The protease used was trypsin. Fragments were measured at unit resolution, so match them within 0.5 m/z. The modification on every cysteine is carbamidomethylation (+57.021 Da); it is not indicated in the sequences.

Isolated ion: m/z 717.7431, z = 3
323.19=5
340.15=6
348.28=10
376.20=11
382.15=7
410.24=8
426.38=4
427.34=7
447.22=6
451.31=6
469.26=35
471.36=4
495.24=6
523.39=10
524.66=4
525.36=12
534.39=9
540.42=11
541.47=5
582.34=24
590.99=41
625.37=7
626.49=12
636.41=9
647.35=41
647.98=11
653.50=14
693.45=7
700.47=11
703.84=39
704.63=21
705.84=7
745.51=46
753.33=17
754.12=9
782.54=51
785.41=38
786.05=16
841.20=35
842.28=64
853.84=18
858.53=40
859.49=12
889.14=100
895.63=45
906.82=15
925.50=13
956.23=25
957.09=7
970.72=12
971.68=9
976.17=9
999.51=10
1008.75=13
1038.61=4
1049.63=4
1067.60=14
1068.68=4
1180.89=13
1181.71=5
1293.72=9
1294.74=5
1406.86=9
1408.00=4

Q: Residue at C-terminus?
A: K = lysine.

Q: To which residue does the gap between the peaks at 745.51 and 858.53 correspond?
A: Gap: 113.02 | Match: leucine or isoleucine (L/I) | Residue mass: 113.08

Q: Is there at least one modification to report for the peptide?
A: Yes, as follows: a heavy SILAC label on K20.

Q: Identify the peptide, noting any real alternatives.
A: ISGVNPADISILLIYLEQGK(+8)
Reliability: near certain

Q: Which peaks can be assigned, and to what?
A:
y3: 340.15
y4: 469.26
y5: 582.34
y6: 745.51
y7: 858.53
y15(2+): 841.20
y18(2+): 976.17
b5: 471.36
b11: 1067.60
b11(2+): 534.39
b12(2+): 590.99
b13: 1293.72
b13(2+): 647.35
b14: 1406.86
b14(2+): 703.84
b15(2+): 785.41
b16(2+): 842.28
b17(2+): 906.82
b18(2+): 970.72
b19(2+): 999.51
y3-17: 323.19
y4-18: 451.31
y16-18(2+): 889.14
b11-18: 1049.63
b11-18(2+): 525.36
y7 isotope: 859.49
b11 isotope: 1068.68
b13 isotope: 1294.74
b14 isotope: 1408.00